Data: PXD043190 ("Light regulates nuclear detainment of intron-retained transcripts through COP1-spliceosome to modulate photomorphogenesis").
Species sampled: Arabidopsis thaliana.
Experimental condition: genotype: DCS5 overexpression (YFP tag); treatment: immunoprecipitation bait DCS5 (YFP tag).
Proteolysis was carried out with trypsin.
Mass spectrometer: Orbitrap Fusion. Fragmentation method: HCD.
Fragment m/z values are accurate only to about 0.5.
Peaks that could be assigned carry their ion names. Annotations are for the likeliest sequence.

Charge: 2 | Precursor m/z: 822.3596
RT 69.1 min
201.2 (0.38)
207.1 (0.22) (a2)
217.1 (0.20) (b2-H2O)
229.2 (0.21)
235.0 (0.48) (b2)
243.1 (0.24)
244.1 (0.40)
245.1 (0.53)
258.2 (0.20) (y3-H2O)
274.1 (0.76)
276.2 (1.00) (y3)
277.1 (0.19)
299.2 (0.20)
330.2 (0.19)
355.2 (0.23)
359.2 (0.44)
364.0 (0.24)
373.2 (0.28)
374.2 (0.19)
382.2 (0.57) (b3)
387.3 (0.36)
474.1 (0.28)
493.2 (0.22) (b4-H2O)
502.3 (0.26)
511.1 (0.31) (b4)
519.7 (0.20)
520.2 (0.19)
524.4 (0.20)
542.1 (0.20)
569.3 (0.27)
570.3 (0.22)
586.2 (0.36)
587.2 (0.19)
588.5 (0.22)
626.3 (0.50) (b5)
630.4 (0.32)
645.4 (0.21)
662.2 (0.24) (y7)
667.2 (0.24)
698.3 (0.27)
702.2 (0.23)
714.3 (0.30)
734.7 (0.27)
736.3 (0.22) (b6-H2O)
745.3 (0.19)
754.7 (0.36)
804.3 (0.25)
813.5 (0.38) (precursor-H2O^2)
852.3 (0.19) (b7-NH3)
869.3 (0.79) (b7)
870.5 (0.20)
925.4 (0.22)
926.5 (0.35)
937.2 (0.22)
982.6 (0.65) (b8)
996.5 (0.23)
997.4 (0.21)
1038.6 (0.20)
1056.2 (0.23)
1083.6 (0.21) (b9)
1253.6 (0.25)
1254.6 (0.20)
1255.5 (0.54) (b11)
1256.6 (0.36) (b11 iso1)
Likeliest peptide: M[+15.9949]SFEDQDLTGDISGL
Match confidence: almost certain, 99%
Mods: oxidation on M1
Formula: C68H106N16O29S
Calculated mass: 1642.7032 Da
Mass error: +0.9 ppm
Backbone bonds with an ion: 9 of 14
Precursor neutral mass: 1642.705 Da
Stretches of unproven order: M1-S2, Q6-D7, G10-D11, S13-L15